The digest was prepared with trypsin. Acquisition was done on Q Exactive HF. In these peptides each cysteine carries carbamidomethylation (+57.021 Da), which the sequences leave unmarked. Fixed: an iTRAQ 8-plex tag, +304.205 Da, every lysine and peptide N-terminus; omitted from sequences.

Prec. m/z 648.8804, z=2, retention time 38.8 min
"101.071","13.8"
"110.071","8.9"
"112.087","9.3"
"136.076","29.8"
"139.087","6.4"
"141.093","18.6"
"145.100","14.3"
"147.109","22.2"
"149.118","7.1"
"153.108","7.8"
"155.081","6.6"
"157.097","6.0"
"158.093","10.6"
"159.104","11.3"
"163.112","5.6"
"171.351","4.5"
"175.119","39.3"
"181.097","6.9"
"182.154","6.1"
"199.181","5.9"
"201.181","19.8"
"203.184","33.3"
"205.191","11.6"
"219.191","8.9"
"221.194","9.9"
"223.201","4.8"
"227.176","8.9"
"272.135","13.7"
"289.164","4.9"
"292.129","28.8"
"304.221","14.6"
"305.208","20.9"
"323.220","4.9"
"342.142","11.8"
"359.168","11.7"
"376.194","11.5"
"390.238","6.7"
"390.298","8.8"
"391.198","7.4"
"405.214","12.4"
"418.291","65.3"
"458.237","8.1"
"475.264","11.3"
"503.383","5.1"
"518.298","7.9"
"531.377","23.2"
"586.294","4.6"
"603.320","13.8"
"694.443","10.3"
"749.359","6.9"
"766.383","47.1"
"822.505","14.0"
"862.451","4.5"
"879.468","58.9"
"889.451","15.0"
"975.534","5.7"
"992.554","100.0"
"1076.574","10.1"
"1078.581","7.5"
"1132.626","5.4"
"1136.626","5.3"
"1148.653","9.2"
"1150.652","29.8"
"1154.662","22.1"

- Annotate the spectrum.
  y1 (175.119), y2 (289.164), y3 (376.194), y4 (475.264), y5 (603.320), y6 (766.383), y7 (879.468), b1 (418.291), b2 (531.377), b3 (694.443), b4 (822.505), y1-NH3 (158.093), y2-NH3 (272.135), y3-NH3 (359.168), y4-NH3 (458.237), y5-NH3 (586.294), y6-NH3 (749.359), y7-NH3 (862.451), a1 (390.298), a2 (503.383), int. YQ (292.129), int. YQV (391.198), int. IYQ (405.214), imm(Q) (101.071), imm(R-NH3) (112.087), imm(Y) (136.076)

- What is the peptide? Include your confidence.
  LIYQVSNR
Estimated probability: 99%

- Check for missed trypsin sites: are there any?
  Zero missed sites.

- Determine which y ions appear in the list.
  y1, y2, y3, y4, y5, y6 and y7.

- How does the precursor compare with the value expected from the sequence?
  Error in ppm: -3.2 (calculated m/z 648.8825).